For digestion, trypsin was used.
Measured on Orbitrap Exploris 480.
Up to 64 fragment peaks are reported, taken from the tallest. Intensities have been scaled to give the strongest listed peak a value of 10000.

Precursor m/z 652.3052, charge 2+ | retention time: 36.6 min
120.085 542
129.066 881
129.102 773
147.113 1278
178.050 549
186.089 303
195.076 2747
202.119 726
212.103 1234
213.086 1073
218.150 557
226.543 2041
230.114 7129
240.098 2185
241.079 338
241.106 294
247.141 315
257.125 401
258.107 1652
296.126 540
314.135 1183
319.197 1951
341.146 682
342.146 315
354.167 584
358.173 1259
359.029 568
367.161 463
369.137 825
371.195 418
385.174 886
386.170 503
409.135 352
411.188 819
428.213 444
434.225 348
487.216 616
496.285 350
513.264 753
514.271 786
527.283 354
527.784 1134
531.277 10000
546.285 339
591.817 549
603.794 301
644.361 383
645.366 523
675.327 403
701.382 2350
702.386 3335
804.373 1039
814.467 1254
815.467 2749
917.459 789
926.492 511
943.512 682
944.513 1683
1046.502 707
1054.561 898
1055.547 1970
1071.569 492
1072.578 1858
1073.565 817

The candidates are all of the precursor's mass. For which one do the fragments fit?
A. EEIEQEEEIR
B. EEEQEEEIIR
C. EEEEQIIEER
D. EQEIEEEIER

Option D: EQEIEEEIER. Matched b and y ion counts: 2 for A, 0 for B, 1 for C and 6 for D.

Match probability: 99%
Ion assignments: {"y4": 546.285, "y5": 675.327, "y6": 804.373, "y7": 917.459, "y8": 1046.502, "b2": 258.107, "b2-H2O": 240.098, "b2-NH3": 241.079, "b3-H2O": 369.137, "a2": 230.114}
Likely also present: TQQELGIPDTAK (2+, m/z 650.84): y1 147.113, y2 218.150, y3 319.197, b3 358.173, y4 434.225, b4 487.216, y5 531.277, y6 644.361, y7 701.382, y8 814.467, y9 943.512, y10 1071.569